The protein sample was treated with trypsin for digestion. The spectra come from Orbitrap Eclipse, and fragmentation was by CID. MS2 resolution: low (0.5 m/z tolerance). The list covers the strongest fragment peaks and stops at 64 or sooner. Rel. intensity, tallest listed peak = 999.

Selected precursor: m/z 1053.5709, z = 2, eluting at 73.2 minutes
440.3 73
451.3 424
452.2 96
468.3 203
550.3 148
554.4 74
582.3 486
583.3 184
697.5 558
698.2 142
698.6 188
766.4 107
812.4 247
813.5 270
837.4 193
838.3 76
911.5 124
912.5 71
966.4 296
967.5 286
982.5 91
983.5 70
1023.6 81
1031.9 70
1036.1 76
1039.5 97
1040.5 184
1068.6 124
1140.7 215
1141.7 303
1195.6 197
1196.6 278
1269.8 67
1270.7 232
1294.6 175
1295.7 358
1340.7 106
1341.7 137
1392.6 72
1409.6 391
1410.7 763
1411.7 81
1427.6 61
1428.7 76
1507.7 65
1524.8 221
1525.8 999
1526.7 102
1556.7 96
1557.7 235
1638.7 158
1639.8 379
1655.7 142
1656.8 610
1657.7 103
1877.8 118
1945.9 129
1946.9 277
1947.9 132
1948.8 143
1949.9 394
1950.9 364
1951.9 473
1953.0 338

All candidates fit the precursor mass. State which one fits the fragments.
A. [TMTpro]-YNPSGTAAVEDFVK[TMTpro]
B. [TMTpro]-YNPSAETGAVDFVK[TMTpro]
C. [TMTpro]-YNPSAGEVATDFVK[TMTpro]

B. How many b and y ions does each candidate match? 16 for A, 23 for B and 18 for C.

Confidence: 0.99
Matched peaks:
- 451.3: y1+
- 550.3: y2+
- 697.5: y3+
- 812.4: y4+
- 911.5: y5+
- 982.5: y6+
- 1039.5: y7+
- 1140.7: y8+
- 1269.8: y9+
- 1340.7: y10+
- 1427.6: y11+
- 1524.8: y12+
- 468.3: b1+
- 582.3: b2+
- 766.4: b4+
- 837.4: b5+
- 966.4: b6+
- 1195.6: b9+
- 1294.6: b10+
- 1409.6: b11+
- 1556.7: b12+
- 1655.7: b13+
- 1410.7: y11-NH3+
- 1507.7: y12-NH3+
- 1392.6: b11-NH3+
- 440.3: a1+
- 554.4: a2+
- 1638.7: y13+ or b13-NH3+
- 452.2: y1+ isotope
- 583.3: b2+ isotope
- 838.3: b5+ isotope
- 912.5: y5+ isotope
- 983.5: y6+ isotope
- 1411.7: y11-NH3+ isotope